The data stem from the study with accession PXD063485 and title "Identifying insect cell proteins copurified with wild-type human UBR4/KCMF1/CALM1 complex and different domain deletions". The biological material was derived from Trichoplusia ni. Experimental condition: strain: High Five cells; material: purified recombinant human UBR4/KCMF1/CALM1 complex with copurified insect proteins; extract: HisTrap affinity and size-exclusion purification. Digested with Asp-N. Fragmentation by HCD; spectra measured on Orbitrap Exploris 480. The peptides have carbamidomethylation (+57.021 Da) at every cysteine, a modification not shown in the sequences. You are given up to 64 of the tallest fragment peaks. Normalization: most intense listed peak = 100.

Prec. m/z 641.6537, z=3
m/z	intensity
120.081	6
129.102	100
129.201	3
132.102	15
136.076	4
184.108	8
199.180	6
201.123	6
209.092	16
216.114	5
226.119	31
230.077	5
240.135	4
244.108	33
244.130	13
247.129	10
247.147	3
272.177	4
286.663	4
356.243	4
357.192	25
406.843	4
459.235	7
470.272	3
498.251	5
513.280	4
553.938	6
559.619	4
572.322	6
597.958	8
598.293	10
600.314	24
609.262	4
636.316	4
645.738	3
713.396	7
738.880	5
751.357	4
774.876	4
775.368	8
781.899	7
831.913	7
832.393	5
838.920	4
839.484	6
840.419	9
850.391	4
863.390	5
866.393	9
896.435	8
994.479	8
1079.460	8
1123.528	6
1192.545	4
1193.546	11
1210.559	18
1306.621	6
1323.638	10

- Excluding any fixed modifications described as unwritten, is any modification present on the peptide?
  No modification to report.

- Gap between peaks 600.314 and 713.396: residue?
  The distance between the peaks is 113.082, which fits the residue mass of leucine or isoleucine (L/I), 113.084.

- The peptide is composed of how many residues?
  16 amino acid residues.

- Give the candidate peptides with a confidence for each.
  DKGWLISEKDKFDNDL
How sure: 98%
Could also be: none in contention

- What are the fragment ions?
  immonium F: 120.081
y1: 132.102
b2-H2O: 226.119
b2: 244.130
y2: 247.129
int. GWL: 357.192
a5: 572.322
b5: 600.314
b6: 713.396
y6: 751.357
b13++: 781.899
y14-NH3++: 831.913
b14++: 838.920
y14++: 840.419
y7: 866.393
b15++: 896.435
y8: 994.479
y9: 1123.528
y10-H2O: 1192.545
y10-NH3: 1193.546
y10: 1210.559
y11-NH3: 1306.621
y11: 1323.638